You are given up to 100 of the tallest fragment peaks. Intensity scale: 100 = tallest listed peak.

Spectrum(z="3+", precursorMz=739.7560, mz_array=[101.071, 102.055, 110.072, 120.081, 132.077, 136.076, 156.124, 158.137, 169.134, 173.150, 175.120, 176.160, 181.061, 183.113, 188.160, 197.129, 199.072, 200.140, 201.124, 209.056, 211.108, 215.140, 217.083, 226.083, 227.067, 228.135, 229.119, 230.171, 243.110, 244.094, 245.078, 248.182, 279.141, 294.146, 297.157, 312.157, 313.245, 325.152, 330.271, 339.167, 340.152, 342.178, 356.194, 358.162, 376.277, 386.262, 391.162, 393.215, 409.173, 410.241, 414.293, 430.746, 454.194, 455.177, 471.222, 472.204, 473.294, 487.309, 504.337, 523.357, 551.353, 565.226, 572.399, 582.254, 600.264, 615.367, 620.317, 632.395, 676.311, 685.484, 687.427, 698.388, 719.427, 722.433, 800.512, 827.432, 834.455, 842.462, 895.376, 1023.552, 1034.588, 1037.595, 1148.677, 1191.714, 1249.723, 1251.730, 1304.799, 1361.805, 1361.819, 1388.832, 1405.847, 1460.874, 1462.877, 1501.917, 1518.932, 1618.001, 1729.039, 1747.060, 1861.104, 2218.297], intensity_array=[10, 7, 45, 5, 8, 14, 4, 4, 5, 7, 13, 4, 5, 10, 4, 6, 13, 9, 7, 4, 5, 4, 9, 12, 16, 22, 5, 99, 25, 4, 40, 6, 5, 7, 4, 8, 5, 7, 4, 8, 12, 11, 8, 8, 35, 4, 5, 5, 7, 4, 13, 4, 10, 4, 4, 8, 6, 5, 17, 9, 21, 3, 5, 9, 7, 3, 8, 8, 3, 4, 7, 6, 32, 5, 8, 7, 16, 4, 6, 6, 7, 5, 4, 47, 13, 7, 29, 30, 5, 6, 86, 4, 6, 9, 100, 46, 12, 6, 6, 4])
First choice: EDLNQVITIK(tmt)DSQQK(tmt)
Probability: 99%
Modifications: a TMT 6/10/11-plex tag on K10 and a TMT 6/10/11-plex tag on K15
Molecular formula: C90[13C]8H167N23[15N]2O32
Theoretical neutral mass: 2216.2418 Da
Precursor error: +2.0 ppm
Explained intensity: 65%
Bonds covered: 13 of 14
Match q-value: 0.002
Order not fixed by the main ion series: E1-D2
Assignments: immonium Q at 101.071 | a1 at 102.055 | int(IT-H2O) at 197.129 | int(LN-CO) at 200.140 | int(DL-CO) at 201.124 | int(IT) at 215.140 | a2 at 217.083 | b2-H2O at 227.067 | int(LN) at 228.135 | int(DL) at 229.119 | cleaved tag at 230.171 | int(NQ) at 243.110 | b2 at 245.078 | b3-H2O at 340.152 | int(NQV) at 342.178 | int(LNQ) at 356.194 | b3 at 358.162 | y1 at 376.277 | b4-H2O at 454.194 | b4-NH3 at 455.177 | int(DLNQ) at 471.222 | b4 at 472.204 | int(K(tmt)D) at 473.294 | y2-NH3 at 487.309 | y2 at 504.337 | int(TIK(tmt)) at 572.399 | b5-H2O at 582.254 | b5 at 600.264 | y3-NH3 at 615.367 | y3 at 632.395 | int(ITIK(tmt)) at 685.484 | int(TIK(tmt)D) at 687.427 | y4 at 719.427 | y5 at 834.455 | y6 at 1191.714 | y7 at 1304.799 | y8-NH3 at 1388.832 | y8 at 1405.847 | y9-NH3 at 1501.917 | y9 at 1518.932 | y10 at 1618.001 | y11-NH3 at 1729.039

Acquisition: The biological source of the sample is Homo sapiens. The proteins were cleaved with trypsin. Which instrument? Q Exactive HF-X. Multiply charged fragments may be listed at their singly charged m/z, since the data were charge-deconvoluted.